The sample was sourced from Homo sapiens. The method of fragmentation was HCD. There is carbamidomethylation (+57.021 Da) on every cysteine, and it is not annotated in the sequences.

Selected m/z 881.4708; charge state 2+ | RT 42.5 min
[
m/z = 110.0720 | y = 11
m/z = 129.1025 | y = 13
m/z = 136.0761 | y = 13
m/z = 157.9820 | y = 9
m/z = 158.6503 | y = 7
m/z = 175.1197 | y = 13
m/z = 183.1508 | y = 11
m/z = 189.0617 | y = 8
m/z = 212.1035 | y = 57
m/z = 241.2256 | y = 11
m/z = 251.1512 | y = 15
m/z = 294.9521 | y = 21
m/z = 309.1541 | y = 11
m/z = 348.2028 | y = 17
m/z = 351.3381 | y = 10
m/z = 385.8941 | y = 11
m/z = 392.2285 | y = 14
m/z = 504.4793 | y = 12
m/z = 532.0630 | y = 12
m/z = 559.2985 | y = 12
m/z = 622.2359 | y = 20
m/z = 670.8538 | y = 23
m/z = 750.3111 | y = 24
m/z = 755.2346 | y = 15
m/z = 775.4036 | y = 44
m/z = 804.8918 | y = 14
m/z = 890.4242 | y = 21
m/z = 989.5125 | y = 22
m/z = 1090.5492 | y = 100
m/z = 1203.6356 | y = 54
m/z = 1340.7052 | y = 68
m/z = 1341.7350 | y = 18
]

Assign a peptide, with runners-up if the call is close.
PNPIHLTVDTSLQNGR - secure

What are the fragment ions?
1090.5492 (y10); 1340.7052 (y12); 212.1035 (b2); 1203.6356 (y11); 775.4036 (y7); 670.8538 (y12^2+); 989.5125 (y9); 890.4242 (y8); 348.2028 (internal PIH); 251.1512 (internal IH); 175.1197 (y1); 559.2985 (b5); 309.1541 (b3); 110.0720 (imm H)

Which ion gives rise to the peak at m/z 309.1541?
m/z 309.1541: b3, the first 3 residues (PNP), charge 1+.